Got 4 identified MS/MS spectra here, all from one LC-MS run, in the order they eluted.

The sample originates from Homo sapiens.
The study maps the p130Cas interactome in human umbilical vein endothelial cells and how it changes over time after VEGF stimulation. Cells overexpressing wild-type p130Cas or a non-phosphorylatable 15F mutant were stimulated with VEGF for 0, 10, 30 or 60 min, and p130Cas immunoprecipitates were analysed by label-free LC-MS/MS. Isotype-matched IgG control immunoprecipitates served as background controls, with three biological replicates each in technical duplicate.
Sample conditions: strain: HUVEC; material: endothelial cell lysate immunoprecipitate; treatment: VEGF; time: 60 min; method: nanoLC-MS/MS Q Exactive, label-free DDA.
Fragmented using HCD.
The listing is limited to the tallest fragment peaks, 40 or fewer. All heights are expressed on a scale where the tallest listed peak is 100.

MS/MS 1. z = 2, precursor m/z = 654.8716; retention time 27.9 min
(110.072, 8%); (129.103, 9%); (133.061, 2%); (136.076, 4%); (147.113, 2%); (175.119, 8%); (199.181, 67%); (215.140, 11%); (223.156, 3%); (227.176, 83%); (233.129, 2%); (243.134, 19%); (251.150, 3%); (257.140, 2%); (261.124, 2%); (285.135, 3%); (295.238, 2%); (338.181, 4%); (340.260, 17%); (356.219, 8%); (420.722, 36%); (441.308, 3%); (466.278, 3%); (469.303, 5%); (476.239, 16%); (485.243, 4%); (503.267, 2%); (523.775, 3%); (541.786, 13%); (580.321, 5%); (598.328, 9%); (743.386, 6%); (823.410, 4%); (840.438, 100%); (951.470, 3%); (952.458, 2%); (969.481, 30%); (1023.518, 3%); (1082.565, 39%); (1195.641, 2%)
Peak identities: {"y1 +R": 175.119, "y2 +Y": 338.181, "y3 +K": 466.278, "y4 +N": 580.321, "y5 +Y": 743.386, "y6 +P": 840.438, "y6²⁺": 420.722, "y7 +E": 969.481, "y7²⁺": 485.243, "y8 +L": 1082.565, "y8²⁺": 541.786, "y9 +L": 1195.641, "y9²⁺": 598.328, "b2 +LL": 227.176, "b3 +L": 340.260, "b4 +E": 469.303, "y6-NH3": 823.410, "y7-H2O": 951.470, "y7-NH3": 952.458, "y7-H2O²⁺": 476.239, "a2": 199.181, "a4": 441.308, "LE-CO internal": 215.140, "PY-CO internal": 233.129, "LE internal": 243.134, "PY internal": 261.124, "LLE internal": 356.219, "imm Y": 136.076}
Peptide: LLLEPYNKYR (firm, 99%)
Cleavages seen: 9 of 9

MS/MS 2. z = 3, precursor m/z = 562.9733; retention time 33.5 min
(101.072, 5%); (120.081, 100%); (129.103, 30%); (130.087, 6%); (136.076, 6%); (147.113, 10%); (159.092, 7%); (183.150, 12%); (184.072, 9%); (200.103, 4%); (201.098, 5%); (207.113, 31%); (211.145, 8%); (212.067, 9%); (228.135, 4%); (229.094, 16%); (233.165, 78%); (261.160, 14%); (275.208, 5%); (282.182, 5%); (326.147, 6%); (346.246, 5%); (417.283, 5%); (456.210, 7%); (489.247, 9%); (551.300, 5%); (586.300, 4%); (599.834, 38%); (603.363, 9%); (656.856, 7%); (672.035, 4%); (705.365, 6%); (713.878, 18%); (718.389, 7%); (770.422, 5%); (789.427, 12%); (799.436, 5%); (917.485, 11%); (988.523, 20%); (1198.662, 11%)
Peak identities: {"y1 +K": 147.113, "y2 +K": 275.208, "y3 +A": 346.246, "y4 +A": 417.283, "y5 +W": 603.363, "y6 +D": 718.389, "y7 +A": 789.427, "y8 +Q": 917.485, "y9 +A": 988.523, "y11 +PL": 1198.662, "y11²⁺": 599.834, "y12²⁺ +N": 656.856, "y13²⁺ +N": 713.878, "b2 +FI": 261.160, "b4 +NN": 489.247, "b5 +P": 586.300, "b7 +LA": 770.422, "y1-H2O": 129.103, "y1-NH3": 130.087, "y13-NH3²⁺": 705.365, "a2": 233.165, "PL-CO internal": 183.150, "AQ internal": 200.103, "NN-CO internal": 201.098, "PL internal": 211.145, "IN internal": 228.135, "NN internal": 229.094, "PLA internal": 282.182, "NNP internal": 326.147, "imm Q": 101.072, "imm F": 120.081, "imm W": 159.092}
Peptide: FINNPLAQADWAAKK (firm, 99%)
Cleavages seen: 13 of 14

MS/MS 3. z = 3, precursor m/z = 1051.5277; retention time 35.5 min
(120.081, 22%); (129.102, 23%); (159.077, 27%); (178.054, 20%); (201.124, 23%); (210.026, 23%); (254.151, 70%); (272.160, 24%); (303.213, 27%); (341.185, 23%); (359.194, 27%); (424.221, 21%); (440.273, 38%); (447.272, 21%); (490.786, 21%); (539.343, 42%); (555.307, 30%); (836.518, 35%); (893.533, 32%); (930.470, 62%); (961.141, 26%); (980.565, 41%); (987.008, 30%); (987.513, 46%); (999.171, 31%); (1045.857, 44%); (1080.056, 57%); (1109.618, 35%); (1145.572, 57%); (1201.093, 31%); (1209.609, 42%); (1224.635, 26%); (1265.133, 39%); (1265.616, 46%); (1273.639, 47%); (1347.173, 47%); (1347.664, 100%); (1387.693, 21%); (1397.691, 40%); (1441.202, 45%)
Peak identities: {"y2 +RK": 303.213, "y3 +H": 440.273, "y4 +V": 539.343, "y7 +PSI": 836.518, "y8 +G": 893.533, "y8²⁺": 447.272, "y9 +S": 980.565, "y9²⁺": 490.786, "y10 +E": 1109.618, "y10²⁺": 555.307, "y11 +D": 1224.635, "y12 +Y": 1387.693, "y16²⁺": 930.470, "y17²⁺ +I": 987.008, "y18²⁺ +W": 1080.056, "y19²⁺ +M": 1145.572, "y20²⁺ +Q": 1209.609, "y21²⁺ +Q": 1273.639, "y22²⁺ +F": 1347.173, "y23²⁺ +T": 1397.691, "y24²⁺ +S": 1441.202, "y24³⁺": 961.141, "b2 +AS": 159.077, "b3 +L": 272.160, "b4 +S": 359.194, "y1-H2O": 129.102, "y20-NH3²⁺": 1201.093, "y21-NH3²⁺": 1265.133, "b3-H2O": 254.151, "b4-H2O": 341.185, "precursor-NH3³⁺": 1045.857, "SL internal": 201.124, "imm F": 120.081, "y17²⁺+i": 987.513, "y22²⁺+i": 1347.664}
Peptide: ASLSTFQQMWISKQEYDESGPSIVHRK (firm, 99%)
Cleavages seen: 19 of 26

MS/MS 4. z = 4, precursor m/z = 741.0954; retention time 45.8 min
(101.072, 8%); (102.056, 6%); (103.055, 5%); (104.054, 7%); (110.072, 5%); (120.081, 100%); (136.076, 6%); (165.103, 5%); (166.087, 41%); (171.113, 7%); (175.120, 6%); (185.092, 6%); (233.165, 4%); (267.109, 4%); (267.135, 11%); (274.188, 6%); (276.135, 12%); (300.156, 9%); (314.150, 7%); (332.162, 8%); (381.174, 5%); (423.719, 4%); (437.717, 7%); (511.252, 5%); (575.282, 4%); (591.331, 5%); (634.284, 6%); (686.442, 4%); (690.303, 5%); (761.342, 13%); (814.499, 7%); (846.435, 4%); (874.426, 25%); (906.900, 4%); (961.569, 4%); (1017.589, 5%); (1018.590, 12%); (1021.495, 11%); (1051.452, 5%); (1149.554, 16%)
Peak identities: {"y1 +F": 166.087, "y2 +T": 267.135, "y5 +HET": 634.284, "y9": 1051.452, "y16²⁺": 906.900, "b5": 690.303, "b6 +A": 761.342, "b6²⁺": 381.174, "b7 +L": 874.426, "b7²⁺": 437.717, "b8 +F": 1021.495, "b8²⁺": 511.252, "b9 +Q": 1149.554, "b9²⁺": 575.282, "a7": 846.435, "LG internal": 171.113, "PS internal": 185.092, "HE internal": 267.109, "FQ internal": 276.135, "PSF-H2O internal": 314.150, "PSF internal": 332.162, "imm Q": 101.072, "imm E": 102.056, "imm M": 104.054, "imm H": 110.072, "imm F": 120.081}
Peptide: FRC(+57.02)PEALFQPSFLGMESC(+57.02)GIHETTF (good, 90%)
Cleavages seen: 9 of 24